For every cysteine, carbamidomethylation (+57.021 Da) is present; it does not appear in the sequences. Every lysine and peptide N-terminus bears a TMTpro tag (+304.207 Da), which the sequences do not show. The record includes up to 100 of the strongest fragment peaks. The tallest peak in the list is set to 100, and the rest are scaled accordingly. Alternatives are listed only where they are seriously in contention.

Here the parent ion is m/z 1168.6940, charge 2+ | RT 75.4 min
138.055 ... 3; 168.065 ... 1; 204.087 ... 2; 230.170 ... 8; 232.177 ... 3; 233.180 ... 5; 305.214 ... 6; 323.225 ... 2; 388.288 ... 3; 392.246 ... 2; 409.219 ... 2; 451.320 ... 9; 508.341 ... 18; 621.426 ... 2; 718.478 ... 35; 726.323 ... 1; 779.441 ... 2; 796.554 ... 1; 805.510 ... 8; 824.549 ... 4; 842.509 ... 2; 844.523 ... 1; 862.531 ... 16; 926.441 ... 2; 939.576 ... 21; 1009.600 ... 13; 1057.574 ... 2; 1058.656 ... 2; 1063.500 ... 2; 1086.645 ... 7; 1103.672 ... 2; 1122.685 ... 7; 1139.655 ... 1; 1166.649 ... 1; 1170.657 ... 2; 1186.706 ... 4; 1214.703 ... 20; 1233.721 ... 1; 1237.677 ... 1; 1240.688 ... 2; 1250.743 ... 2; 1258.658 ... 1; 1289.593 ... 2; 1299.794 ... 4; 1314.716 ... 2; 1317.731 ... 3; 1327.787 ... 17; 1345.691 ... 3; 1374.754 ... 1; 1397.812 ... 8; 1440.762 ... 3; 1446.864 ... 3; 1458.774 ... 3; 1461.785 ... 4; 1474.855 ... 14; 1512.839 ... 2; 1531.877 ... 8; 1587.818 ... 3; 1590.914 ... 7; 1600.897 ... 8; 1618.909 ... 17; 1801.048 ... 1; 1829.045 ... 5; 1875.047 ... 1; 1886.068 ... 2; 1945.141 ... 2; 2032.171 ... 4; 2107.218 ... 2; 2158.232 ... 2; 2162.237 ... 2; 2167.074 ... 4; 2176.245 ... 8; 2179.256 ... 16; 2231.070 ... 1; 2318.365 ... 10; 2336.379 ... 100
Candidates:
* SKDFQLFGSPLGK: confident
Mods: only the fixed ones
Formula: C90[13C]21H177N19[15N]6O28
Monoisotopic mass: 2335.3722 Da
Precursor error: +0.6 ppm
Bonds covered: 12 of 12
Precursor neutral mass: 2335.373 Da
Fragment matches: [(451.320, "y1"), (508.341, "y2"), (621.426, "y3"), (718.478, "y4"), (805.510, "y5"), (862.531, "y6"), (1009.600, "y7"), (1122.685, "y8"), (1250.743, "y9"), (1397.812, "y10"), (1512.839, "y11"), (1945.141, "y12"), (392.246, "b1"), (824.549, "b2"), (939.576, "b3"), (1086.645, "b4"), (1214.703, "b5"), (1327.787, "b6"), (1474.855, "b7"), (1531.877, "b8"), (1618.909, "b9"), (1829.045, "b11"), (1886.068, "b12"), (844.523, "y6-H2O"), (1233.721, "y9-NH3"), (1600.897, "b9-H2O"), (796.554, "a2"), (1058.656, "a4"), (1186.706, "a5"), (1299.794, "a6"), (1446.864, "a7"), (1590.914, "a9"), (1801.048, "a11"), (2336.379, "precursor"), (305.214, "tag ion")]

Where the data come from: The sample was taken from Rattus norvegicus. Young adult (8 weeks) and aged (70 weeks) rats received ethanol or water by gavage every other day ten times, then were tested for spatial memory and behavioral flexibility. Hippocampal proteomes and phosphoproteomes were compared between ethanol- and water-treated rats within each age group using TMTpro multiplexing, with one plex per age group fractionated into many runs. The sample: material: hippocampus; time: aged (70 weeks old at start); tmt mix: ethanol gavage and water gavage rats; fraction: 20. The peptides come from proteins digested with trypsin. MS used: Q Exactive HF.